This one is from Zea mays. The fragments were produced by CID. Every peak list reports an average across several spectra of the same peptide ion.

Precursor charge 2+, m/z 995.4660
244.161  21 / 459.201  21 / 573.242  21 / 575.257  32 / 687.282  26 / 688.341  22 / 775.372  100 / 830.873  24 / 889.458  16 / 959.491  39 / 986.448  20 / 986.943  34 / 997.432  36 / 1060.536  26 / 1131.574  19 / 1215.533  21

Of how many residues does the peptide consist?
Its length is 19 residues.

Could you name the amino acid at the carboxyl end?
Residue: lysine (K).

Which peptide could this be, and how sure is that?
DTIENNGDATAISLTDDPK
ID confidence: 0.99
Not ruled out: none

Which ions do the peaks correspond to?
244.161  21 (y2+) / 459.201  21 (b4+) / 573.242  21 (b5+) / 575.257  32 (y5+) / 687.282  26 (b6+) / 688.341  22 (y6+) / 775.372  100 (y7+) / 830.873  24 (y16++) / 889.458  16 (n/a) / 959.491  39 (y9+) / 986.448  20 (precursor-H2O++) / 986.943  34 (precursor-NH3++) / 997.432  36 (n/a) / 1060.536  26 (y10+) / 1131.574  19 (y11+) / 1215.533  21 (b12+)

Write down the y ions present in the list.
y2, y5, y6, y7, y9, y10, y11 and y16.

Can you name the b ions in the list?
b4, b5, b6 and b12.

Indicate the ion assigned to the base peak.
Peak at m/z 775.372, assigned y7+: the last 7 residues (SLTDDPK), charge 1+.